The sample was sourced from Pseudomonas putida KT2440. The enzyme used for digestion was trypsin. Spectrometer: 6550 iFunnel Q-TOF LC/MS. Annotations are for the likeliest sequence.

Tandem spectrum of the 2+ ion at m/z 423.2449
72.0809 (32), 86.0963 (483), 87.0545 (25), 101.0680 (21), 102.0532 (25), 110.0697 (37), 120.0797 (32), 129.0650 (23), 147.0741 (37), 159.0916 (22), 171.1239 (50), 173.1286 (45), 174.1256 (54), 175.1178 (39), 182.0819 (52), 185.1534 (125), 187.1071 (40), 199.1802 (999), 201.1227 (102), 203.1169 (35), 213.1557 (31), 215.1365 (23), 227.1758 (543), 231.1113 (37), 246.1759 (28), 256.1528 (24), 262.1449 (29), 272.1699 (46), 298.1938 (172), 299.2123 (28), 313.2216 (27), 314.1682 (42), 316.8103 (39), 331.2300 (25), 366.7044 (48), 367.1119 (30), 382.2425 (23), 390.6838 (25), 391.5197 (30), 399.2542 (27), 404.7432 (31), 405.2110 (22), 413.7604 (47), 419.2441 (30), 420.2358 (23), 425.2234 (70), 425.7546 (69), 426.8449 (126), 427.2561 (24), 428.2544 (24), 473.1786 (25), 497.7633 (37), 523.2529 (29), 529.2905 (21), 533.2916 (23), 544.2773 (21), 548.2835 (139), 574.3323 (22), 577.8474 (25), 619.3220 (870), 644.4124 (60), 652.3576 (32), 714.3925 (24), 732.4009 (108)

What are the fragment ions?
86.0963 imm(L/I) | 120.0797 imm(F) | 175.1178 y1+ | 199.1802 a2+ | 227.1758 b2+ | 272.1699 y2+ | 366.7044 y6++ | 419.2441 y3+ | 427.2561 b4+ | 548.2835 y4+ | 574.3323 b5+ | 619.3220 y5+ | 714.3925 y6-H2O+ | 732.4009 y6+

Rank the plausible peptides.
LIAEFPR
ID confidence: high, 99%